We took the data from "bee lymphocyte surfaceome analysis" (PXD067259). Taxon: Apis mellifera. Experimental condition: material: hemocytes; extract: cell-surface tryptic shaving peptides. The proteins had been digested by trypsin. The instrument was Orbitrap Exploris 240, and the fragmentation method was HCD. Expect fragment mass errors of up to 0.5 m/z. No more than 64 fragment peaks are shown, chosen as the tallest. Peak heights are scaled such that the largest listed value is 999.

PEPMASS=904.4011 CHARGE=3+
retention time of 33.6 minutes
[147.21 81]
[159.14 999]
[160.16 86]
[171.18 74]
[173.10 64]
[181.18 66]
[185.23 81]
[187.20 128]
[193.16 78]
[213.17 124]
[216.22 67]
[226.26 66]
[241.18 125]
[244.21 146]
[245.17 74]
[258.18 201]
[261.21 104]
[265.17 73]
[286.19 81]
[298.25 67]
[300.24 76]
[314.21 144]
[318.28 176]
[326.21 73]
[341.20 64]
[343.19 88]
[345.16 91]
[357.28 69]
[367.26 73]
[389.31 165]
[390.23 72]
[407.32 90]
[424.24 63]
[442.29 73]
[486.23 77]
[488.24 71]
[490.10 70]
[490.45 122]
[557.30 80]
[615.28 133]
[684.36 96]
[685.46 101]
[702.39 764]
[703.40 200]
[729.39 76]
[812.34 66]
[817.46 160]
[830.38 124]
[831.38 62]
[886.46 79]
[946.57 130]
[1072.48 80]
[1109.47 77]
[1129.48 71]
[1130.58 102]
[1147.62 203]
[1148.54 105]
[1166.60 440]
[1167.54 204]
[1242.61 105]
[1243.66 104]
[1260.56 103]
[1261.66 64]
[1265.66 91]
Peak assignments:
- 147.21: y1 +K
- 261.21: y2 +N
- 318.28: y3 +G
- 490.45: y5 +TA
- 702.39: y7 +PD
- 817.46: y8 +D
- 946.57: y9 +E
- 1109.47: y10 +Y
- 1166.60: y11 +G
- 1265.66: y12 +V
- 226.26: b2 +QP
- 1147.62: b11
- 1260.56: b12 +I
- 244.21: y2-NH3
- 300.24: y3-H2O
- 684.36: y7-H2O
- 685.46: y7-NH3
- 486.23: b4-NH3
- 615.28: b5-NH3
- 729.39: b6-NH3
- 830.38: b7-NH3
- 886.46: b8-H2O
- 1072.48: b10-H2O
- 1129.48: b11-H2O
- 1130.58: b11-NH3
- 1242.61: b12-H2O
- 389.31: y4 or b3
- 159.14: imm W
- 703.40: y7 13C
- 831.38: b7-NH3 13C
- 1167.54: y11 13C
- 1261.66: b12 13C
Sequences that fit:
* QPYNENTGADGIWVGYEDPDTAGNK: 99%
Modified residues: none
Error: +1.2 ppm
Share of listed intensity explained: 66%
Bond coverage: 13 of 24
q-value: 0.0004
Protein match: Chitinase-like protein EN03 isoform X1 (LOC413324, A0A7M7IRR6)
Taxon: Apis mellifera
Measured neutral mass: 2710.181 Da
Termini: one end was not made by the enzyme
Residues whose order the peaks leave open: Q1-P2, Y3-G11, P19-D20, T21-A22